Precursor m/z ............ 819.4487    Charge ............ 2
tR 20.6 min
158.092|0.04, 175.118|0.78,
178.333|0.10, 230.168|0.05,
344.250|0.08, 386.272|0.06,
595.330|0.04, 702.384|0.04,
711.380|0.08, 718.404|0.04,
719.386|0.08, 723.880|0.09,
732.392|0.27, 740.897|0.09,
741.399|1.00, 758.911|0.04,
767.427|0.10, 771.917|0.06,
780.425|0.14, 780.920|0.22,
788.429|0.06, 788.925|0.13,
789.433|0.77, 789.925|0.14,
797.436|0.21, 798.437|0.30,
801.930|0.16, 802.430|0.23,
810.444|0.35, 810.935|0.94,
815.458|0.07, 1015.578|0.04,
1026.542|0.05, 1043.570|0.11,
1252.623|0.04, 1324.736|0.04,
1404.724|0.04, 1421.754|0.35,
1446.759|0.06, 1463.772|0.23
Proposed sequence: [TMT6plex]-RTAQEVETYRR (good, 90%)
Mods: a TMT 6/10/11-plex tag on the N-terminus
Chemical formula: C66[13C]4H117N22[15N]O22
Calculated monoisotopic mass: 1636.8848 Da
Precursor mass error: -1.2 ppm
Explained intensity: 48%
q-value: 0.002
Protein: Probable ATP-dependent RNA helicase DDX5 (DDX5, P17844)
Location: 68-78
Order not shown by the fragments: T2-E5, V6-E7, T8-R10
Explained peaks:
158.092|0.04 [y1-17], 175.118|0.78 [y1],
178.333|0.10 [unknown], 230.168|0.05 [whole tag],
344.250|0.08 [unknown], 386.272|0.06 [b1],
595.330|0.04 [y4], 702.384|0.04 [unknown],
711.380|0.08 [unknown], 718.404|0.04 [unknown],
719.386|0.08 [unknown], 723.880|0.09 [b10-17^2+],
732.392|0.27 [b10^2+], 740.897|0.09 [unknown],
741.399|1.00 [unknown], 758.911|0.04 [unknown],
767.427|0.10 [unknown], 771.917|0.06 [unknown],
780.425|0.14 [unknown], 780.920|0.22 [unknown],
788.429|0.06 [unknown], 788.925|0.13 [unknown],
789.433|0.77 [unknown], 789.925|0.14 [unknown],
797.436|0.21 [b5-18], 798.437|0.30 [b5-17],
801.930|0.16 [unknown], 802.430|0.23 [unknown],
810.444|0.35 [precursor-18^2+], 810.935|0.94 [precursor-17^2+],
815.458|0.07 [b5], 1015.578|0.04 [unknown],
1026.542|0.05 [b7-17], 1043.570|0.11 [b7],
1252.623|0.04 [y10], 1324.736|0.04 [unknown],
1404.724|0.04 [unknown], 1421.754|0.35 [unknown],
1446.759|0.06 [b10-17], 1463.772|0.23 [b10]

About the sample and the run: organism=Homo sapiens. Sample details: material: cultured cells. Proteins were cut into peptides with trypsin. Mass spectrometer Orbitrap Fusion Lumos, fragmentation HCD.